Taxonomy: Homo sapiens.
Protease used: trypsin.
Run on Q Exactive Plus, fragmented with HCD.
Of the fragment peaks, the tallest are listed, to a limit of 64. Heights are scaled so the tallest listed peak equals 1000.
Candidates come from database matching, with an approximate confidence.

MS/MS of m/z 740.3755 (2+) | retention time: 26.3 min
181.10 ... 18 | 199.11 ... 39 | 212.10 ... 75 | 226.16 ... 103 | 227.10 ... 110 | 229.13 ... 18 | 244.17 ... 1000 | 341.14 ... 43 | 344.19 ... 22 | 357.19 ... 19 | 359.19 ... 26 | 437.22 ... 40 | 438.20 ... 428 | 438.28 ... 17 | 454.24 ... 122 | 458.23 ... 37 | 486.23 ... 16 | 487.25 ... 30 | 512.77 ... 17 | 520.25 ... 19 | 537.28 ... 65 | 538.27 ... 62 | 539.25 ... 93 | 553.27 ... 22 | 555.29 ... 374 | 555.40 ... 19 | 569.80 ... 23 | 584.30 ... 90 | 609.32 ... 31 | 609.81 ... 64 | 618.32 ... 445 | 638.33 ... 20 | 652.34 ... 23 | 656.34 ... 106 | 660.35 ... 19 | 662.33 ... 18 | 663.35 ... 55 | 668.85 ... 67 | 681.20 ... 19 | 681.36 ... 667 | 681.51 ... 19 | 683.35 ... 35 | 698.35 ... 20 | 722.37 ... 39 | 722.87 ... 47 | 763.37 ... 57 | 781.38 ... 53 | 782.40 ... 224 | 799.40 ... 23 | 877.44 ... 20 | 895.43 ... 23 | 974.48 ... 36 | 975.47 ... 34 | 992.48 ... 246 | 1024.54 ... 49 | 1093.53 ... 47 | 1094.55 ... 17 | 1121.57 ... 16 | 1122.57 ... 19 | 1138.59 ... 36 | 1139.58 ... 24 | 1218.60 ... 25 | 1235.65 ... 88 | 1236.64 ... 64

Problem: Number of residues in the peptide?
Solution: Peptide length = 13 residues.

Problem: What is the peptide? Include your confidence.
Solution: {"(ac)-TTPNK(gg)TPPGADPK": "99%"}

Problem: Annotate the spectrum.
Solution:
y2	244.17
y3	359.19
y5	487.25
y6	584.30
y7	681.36
y8	782.40
y9	1024.54
y9(2+)	512.77
y10	1138.59
y10(2+)	569.80
y11	1235.65
y11(2+)	618.32
y12(2+)	668.85
b5	698.35
b6	799.40
b10	1121.57
y2-H2O	226.16
y7-H2O	663.35
y11-NH3	1218.60
y11-H2O(2+)	609.32
y11-NH3(2+)	609.81
b2-H2O	227.10
b4-H2O	438.20
b6-H2O	781.38
int. TP-H2O	181.10
int. TP	199.11
int. PN	212.10
int. PGAD	341.14
int. K(gg)T	344.19
int. NK(gg)	357.19
int. PNK(gg)	454.24
int. TPNK(gg)	555.29
int. PNK(gg)TP	652.34
b10 iso1	1122.57

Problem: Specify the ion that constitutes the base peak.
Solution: The ion observed at m/z 244.17 is y2. It represents the last 2 residues (PK), charge 1+.

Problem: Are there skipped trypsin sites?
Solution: No missed sites.

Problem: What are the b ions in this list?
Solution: b5, b6 and b10.